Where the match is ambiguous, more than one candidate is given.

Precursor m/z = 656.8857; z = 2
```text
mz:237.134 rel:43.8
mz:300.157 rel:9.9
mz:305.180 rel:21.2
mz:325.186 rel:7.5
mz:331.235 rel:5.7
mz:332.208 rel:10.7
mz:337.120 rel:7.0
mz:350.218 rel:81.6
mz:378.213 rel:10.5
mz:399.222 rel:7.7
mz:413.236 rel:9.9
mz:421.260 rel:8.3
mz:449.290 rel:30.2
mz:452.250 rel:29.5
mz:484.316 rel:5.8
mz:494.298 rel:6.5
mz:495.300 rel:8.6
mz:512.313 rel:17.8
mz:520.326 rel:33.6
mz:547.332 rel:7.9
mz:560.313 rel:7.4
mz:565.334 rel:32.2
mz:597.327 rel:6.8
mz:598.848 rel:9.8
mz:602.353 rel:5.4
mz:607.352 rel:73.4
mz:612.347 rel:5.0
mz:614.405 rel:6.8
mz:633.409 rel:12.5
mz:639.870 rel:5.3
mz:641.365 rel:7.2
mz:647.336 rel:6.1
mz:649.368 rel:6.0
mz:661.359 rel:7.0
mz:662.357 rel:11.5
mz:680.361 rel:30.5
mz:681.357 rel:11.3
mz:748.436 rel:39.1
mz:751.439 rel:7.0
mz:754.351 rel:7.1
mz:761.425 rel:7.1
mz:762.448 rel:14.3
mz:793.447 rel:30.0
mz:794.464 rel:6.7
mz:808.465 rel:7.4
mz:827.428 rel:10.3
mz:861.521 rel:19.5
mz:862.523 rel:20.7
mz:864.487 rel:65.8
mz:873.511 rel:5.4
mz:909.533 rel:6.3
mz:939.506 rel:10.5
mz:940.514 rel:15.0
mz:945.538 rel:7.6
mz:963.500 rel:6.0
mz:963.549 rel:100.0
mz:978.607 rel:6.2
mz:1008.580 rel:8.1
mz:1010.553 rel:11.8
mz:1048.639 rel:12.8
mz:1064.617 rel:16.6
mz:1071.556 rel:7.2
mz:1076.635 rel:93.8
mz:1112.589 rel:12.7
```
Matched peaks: 305.18 [y(3)] | 452.25 [y(4)] | 565.33 [y(5)] | 680.36 [y(6)] | 793.45 [y(7)] | 963.55 [y(9)] | 1076.64 [y(10)] | 607.35 [y(11)(2+)] | 237.13 [b(2)] | 350.22 [b(3)] | 520.33 [b(5)] | 633.41 [b(6)] | 748.44 [b(7)] | 861.52 [b(8)] | 1008.58 [b(9)] | 662.36 [y(6)-H2O] | 945.54 [y(9)-H2O] | 332.21 [b(3)-H2O] | 399.22 [internal IGID] | 862.52 [b(8)+i]
Proposed peptides: {"VHLIGIDIFTGK": "very high, 99%"}
Modifications: none | Error: +1.4 ppm | Backbone bonds with an ion: 8 of 11 | Observed mass: 1311.757 Da | Residues the ladder does not order: I4-G5, T10-K12

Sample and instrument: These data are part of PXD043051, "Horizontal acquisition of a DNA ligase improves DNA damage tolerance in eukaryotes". Organism: Adineta vaga. The sample: material: whole animal soluble protein extract. Digested with trypsin. What were the spectra measured on? timsTOF Pro.